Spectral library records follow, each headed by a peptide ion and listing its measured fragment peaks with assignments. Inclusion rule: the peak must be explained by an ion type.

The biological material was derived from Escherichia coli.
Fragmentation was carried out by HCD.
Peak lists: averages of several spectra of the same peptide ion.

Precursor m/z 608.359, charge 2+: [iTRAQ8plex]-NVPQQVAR
101.072|85 immonium Q / 158.093|106 y1-NH3 /
175.120|521 y1 / 229.131|93 y2-NH3 /
246.157|83 y2 / 305.211|209 tag ion /
345.227|92 y3 / 354.179|324 internal PQQ /
391.258|83 a1 / 419.254|999 b1 /
453.247|139 internal VPQQ / 473.286|57 y4 /
490.328|274 a2 / 518.323|495 b2 /
524.284|53 internal PQQVA / 599.849|152 p-NH3 2+ /
601.343|59 y5 / 681.371|152 y6-NH3 /
698.398|893 y6 / 743.437|70 b4 /
797.468|252 y7 / 871.495|78 b5
Confidence in the match: very high, 99%

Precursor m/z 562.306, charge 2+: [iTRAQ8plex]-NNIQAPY
101.072|207 immonium Q / 136.077|283 immonium Y /
279.136|999 y2 / 305.212|311 tag ion /
419.256|252 b1 / 505.305|92 a2 /
533.300|622 b2 / 618.392|131 a3 /
646.386|270 b3 / 774.446|286 b4 /
845.487|98 b5
Confidence in the match: very high, 99%

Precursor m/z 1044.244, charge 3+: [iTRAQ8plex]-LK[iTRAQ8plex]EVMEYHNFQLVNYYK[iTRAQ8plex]
101.072|269 immonium Q / 110.073|999 immonium H /
136.077|419 immonium Y / 305.214|511 tag ion /
418.296|360 b1 / 451.319|677 y1 /
605.379|87 b5 2+ / 614.392|274 y2 /
669.904|297 b6 2+ / 751.439|276 b7 2+ /
777.448|169 y3 / 819.960|171 b8 2+ /
876.984|339 b9 2+ / 891.486|295 y4 /
950.521|169 b10 2+ / 990.551|163 y5 /
1014.558|265 b11 2+ / 1071.087|133 b12 2+ /
1338.788|186 b6 / 1501.831|196 b7
Confidence in the match: very high, 99%

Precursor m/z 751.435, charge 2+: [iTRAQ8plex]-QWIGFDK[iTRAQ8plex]
101.072|87 immonium Q / 159.093|106 immonium W /
305.211|318 tag ion / 405.276|157 a1 /
433.271|999 b1 / 451.319|504 y1 /
566.348|107 y2 / 591.357|170 a2 /
619.352|322 b2 / 704.444|63 a3 /
732.437|223 b3 / 770.437|304 y4 /
789.460|89 b4 / 883.523|141 y5 /
1051.557|146 b6 / 1069.594|181 y6
Confidence in the match: very high, 99%